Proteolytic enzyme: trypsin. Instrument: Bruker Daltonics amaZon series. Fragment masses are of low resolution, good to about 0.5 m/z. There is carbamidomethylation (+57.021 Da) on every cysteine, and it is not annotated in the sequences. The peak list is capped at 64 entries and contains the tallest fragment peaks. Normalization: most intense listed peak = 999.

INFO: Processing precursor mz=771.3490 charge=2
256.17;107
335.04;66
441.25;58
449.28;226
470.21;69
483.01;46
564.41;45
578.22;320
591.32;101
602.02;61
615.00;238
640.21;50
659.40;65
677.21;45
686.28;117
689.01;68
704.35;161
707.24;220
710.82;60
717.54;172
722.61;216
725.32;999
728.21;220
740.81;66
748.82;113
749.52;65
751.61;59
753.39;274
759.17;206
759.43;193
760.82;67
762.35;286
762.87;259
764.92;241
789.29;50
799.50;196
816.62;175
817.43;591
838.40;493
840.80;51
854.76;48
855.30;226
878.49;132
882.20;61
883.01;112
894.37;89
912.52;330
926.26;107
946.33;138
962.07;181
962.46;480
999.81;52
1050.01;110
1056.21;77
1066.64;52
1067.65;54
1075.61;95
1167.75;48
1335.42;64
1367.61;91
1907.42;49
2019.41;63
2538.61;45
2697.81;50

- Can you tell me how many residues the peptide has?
  It has 13 residues.

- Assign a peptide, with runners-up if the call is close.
  * ASDTTDLIFENCR (0.99)

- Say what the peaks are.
  256.17 [b3-H2O], 335.04 [y2], 449.28 [y3], 578.22 [y4], 591.32 [b6], 686.28 [b7-H2O], 704.35 [b7], 707.24 [y5-H2O], 725.32 [y5], 762.35 [precursor-H2O++], 799.50 [b8-H2O], 817.43 [b8], 838.40 [y6], 946.33 [b9-H2O], 1066.64 [y8], 1075.61 [b10-H2O], 1167.75 [y9], 1367.61 [b12]